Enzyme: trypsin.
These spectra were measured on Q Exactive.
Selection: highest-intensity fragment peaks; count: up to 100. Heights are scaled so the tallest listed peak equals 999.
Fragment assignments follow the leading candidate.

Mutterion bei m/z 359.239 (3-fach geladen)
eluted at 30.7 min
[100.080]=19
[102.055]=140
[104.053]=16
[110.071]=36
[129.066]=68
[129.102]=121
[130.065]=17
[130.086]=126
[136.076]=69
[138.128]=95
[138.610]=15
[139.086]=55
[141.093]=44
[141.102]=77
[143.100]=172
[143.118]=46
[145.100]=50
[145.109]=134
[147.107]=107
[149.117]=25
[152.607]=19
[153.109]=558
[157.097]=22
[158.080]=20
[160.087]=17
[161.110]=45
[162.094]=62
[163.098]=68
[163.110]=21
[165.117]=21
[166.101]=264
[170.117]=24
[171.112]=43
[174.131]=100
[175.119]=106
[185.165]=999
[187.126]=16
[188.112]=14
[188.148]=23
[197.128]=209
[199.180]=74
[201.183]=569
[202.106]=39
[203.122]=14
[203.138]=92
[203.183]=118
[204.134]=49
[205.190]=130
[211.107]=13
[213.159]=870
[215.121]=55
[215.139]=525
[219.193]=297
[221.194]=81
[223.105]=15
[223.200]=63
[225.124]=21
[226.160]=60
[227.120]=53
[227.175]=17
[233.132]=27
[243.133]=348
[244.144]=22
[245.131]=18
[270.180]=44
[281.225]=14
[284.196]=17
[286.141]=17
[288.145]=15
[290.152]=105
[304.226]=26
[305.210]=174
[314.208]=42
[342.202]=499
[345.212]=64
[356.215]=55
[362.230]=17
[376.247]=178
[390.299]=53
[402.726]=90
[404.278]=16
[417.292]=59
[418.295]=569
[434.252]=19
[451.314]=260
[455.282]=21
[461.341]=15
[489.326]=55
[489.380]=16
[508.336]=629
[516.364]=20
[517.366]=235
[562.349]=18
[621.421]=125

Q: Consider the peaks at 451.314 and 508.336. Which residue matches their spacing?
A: The interval measures 57.022 and matches glycine (G), residue mass 57.021.

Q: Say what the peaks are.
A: {"451.314": "y1", "226.160": "y1(2+)", "508.336": "y2", "621.421": "y3", "213.159": "b2", "342.202": "b3", "455.282": "b4", "185.165": "a2", "314.208": "a3", "284.196": "int(ILG)", "356.215": "int(LEI)", "102.055": "immonium E", "305.210": "cleaved tag"}

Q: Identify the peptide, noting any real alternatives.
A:
  VLEILGK[+304.2054] (0.90)

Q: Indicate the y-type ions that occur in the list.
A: y1, y2 and y3.

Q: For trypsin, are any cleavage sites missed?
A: No, none.

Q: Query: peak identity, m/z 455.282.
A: Peak m/z 455.282 -> b4: the first 4 residues (VLEI), charge 1+.